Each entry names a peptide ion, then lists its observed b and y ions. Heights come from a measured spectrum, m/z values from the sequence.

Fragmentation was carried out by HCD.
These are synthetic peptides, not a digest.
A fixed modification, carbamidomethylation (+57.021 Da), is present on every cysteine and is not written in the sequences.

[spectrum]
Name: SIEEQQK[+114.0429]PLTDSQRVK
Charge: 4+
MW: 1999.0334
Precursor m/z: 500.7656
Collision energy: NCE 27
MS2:
  147.113/3 y1
  201.123/23 b2
  309.190/7 y5++
  330.166/3 b3
  348.533/4 y9+++
  366.704/2 y6++
  402.282/2 y3
  417.227/6 y7++
  429.246/3 y10+++
  459.209/2 b4
  471.932/2 y11+++
  473.769/5 y8++
  514.618/4 y12+++
  522.296/100 y9++
  530.341/2 y4
  557.632/4 y13+++
  587.267/2 b5
  600.646/30 y14+++
  617.373/7 y5
  638.341/3 y15+++
  643.365/22 y10++
  707.394/11 y11++
  715.326/3 b6
  732.400/9 y6
  771.423/10 y12++
  833.448/14 y7
  835.945/3 y13++
  900.466/1 y14++
  946.532/4 y8
  1043.584/6 y9

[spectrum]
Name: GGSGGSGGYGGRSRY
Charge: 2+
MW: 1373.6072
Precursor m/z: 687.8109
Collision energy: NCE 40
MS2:
  115.050/41 b2
  182.081/11 y1
  202.082/100 b3
  259.104/41 b4
  316.125/26 b5
  338.182/15 y2
  403.157/15 b6
  425.214/44 y3
  429.714/7 y7++
  486.736/11 y9++
  530.252/7 y10++
  558.763/13 y11++
  587.273/20 y12++
  597.274/65 b14++
  630.789/22 y13++
  659.300/17 y14++
  695.358/15 y6
  950.407/15 b12
  972.465/11 y9

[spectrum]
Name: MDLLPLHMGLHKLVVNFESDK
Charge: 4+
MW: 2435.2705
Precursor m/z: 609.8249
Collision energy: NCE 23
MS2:
  247.075/36 b2
  360.159/24 b3
  473.243/5 b4
  585.307/5 y15+++
  589.824/2 y10++
  655.352/100 y17+++
  693.047/40 y18+++
  730.742/67 y19+++
  743.407/5 y13++
  764.062/2 b20+++
  769.084/93 y20+++
  808.927/7 y14++
  838.394/2 y7
  877.456/2 y15++
  937.463/2 y8
  982.525/14 y17++
  1050.547/2 y9

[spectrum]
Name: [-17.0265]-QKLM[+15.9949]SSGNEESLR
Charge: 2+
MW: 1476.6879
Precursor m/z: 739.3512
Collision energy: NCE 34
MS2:
  175.119/28 y1
  240.134/62 b2
  288.203/7 y2
  353.218/62 b3
  375.235/30 y3
  500.254/15 b4
  504.278/23 y4
  563.246/3 y10++
  587.286/4 b5
  619.788/3 y11++
  633.320/13 y5
  674.318/2 b6
  683.835/1 y12++
  731.339/2 b7
  747.363/13 y6
  804.385/47 y7
  845.382/2 b8
  891.417/57 y8
  974.425/1 b9
  978.449/100 y9
  1125.484/16 y10
  1238.568/5 y11

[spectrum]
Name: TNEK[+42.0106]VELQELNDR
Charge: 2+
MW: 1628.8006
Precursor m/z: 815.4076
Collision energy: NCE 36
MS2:
  175.119/38 y1
  216.098/31 b2
  290.146/6 y2
  345.140/23 b3
  404.189/13 y3
  515.246/18 b4
  517.273/23 y4
  614.314/4 b5
  646.315/22 y5
  774.374/28 y6
  887.458/47 y7
  1016.501/100 y8
  1115.569/78 y9
  1285.675/27 y10
  1414.717/9 y11

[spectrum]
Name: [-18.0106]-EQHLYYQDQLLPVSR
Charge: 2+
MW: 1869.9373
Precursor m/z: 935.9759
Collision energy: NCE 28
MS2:
  175.119/6 y1
  262.151/9 y2
  361.219/2 y3
  377.157/67 b3
  458.272/100 y4
  490.241/70 b4
  571.356/19 y5
  653.304/43 b5
  684.440/6 y6
  812.499/17 y7
  944.426/9 b7
  1055.584/24 y9
  1059.453/11 b8
  1187.512/8 b9
  1218.648/44 y10
  1300.596/16 b10
  1381.711/47 y11
  1413.680/20 b11
  1494.795/12 y12

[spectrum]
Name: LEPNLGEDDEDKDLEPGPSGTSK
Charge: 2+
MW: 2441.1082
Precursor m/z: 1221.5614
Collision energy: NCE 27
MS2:
  243.134/1 b2
  335.193/1 y3
  392.214/2 y4
  454.230/1 b4
  567.314/4 b5
  576.299/4 y6
  633.320/2 y7
  730.373/57 y8
  753.378/2 b7
  859.416/7 y9
  868.405/2 b8
  938.408/3 y18++
  972.500/6 y10
  983.432/2 b9
  994.950/4 y19++
  1087.527/4 y11
  1100.498/100 y21++
  1165.019/2 y22++
  1215.622/6 y12
  1227.501/3 b11
  1330.649/1 y13
  1355.596/1 b12
  1459.691/3 y14
  1470.623/11 b13
  1574.718/3 y15
  1583.707/3 b14
  1689.745/2 y16
  1712.750/14 b15
  1875.809/3 y18

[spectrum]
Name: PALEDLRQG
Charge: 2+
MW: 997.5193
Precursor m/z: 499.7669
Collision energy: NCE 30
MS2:
  169.097/100 b2
  204.098/3 y2
  282.181/19 b3
  360.199/6 y3
  398.222/2 b7++
  411.224/7 b4
  415.722/6 y7++
  473.283/57 y4
  526.251/11 b5
  588.310/28 y5
  717.353/48 y6
  795.436/2 b7
  830.437/82 y7
  901.474/58 y8

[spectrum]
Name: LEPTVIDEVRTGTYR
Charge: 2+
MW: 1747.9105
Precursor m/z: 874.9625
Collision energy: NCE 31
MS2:
  175.119/11 y1
  243.134/6 b2
  338.182/2 y2
  426.738/6 y7++
  491.259/34 y8++
  496.251/3 y4
  548.773/3 y9++
  597.299/4 y5
  605.315/2 y10++
  653.387/1 b6
  654.849/2 y11++
  753.899/100 y13++
  768.414/2 b7
  818.420/4 y14++
  852.469/5 y7
  981.511/5 y8
  1096.538/1 y9
  1152.626/1 b10
  1209.622/2 y10
  1506.791/1 y13
  1574.806/2 b14

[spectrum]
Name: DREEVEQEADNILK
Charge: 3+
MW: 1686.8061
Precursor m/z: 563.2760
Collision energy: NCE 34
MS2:
  147.113/33 y1
  201.093/2 b3++
  260.197/31 y2
  265.614/5 b4++
  272.135/5 b2
  315.148/2 b5++
  337.198/2 y6++
  373.281/7 y3
  379.669/7 b6++
  401.178/8 b3
  443.699/2 b7++
  487.324/14 y4
  508.220/4 b8++
  530.221/100 b4
  602.351/19 y5
  629.289/72 b5
  673.388/37 y6
  758.332/42 b6
  802.430/21 y7
  886.390/11 b7
  930.489/6 y8
  1015.433/2 b8
  1059.532/1 y9

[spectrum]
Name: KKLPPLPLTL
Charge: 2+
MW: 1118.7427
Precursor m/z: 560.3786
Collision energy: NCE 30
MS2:
  132.102/33 y1
  233.150/99 y2
  257.197/12 b2
  339.239/7 b6++
  370.281/71 b3
  387.765/43 b7++
  443.286/65 y4
  444.307/42 b8++
  467.334/7 b4
  494.831/53 b9++
  677.471/78 b6
  750.476/100 y7
  863.560/12 y8
  887.608/49 b8
  991.655/9 y9

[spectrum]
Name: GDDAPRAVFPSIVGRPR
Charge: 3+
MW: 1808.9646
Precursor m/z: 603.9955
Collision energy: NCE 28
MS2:
  173.056/12 b2
  175.119/24 y1
  272.172/24 y2
  288.083/41 b3
  292.685/29 y5++
  349.227/18 y6++
  359.120/12 b4
  391.693/6 b8++
  441.269/100 y8++
  465.227/18 b9++
  485.294/65 y4
  513.754/12 b10++
  514.804/29 y9++
  557.270/12 b11++
  584.363/76 y5
  599.856/29 y11++
  683.311/6 b7
  697.447/12 y6
  726.433/12 y13++
  769.907/18 b15++
  782.379/35 b8
  784.479/18 y7
  818.434/12 b16++
  881.532/18 y8
  929.448/59 b9
  1113.532/18 b11
  1226.616/12 b12

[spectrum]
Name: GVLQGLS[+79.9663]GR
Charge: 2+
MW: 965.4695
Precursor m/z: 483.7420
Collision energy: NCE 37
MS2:
  157.097/100 b2
  175.119/62 y1
  232.140/78 y2
  270.181/38 b3
  349.155/5 y6++
  399.139/14 y3
  569.244/57 y5
  810.387/11 y7

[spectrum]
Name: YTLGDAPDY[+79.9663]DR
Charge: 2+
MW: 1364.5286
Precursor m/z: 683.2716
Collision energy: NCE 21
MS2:
  175.119/6 y1
  265.118/28 b2
  435.224/3 b4
  550.251/26 b5
  551.216/99 y9++
  601.740/20 y10++
  621.288/23 b6
  745.255/100 y5
  816.292/46 y6
  931.319/24 y7
  988.341/73 y8
  1101.425/36 y9
  1202.473/3 y10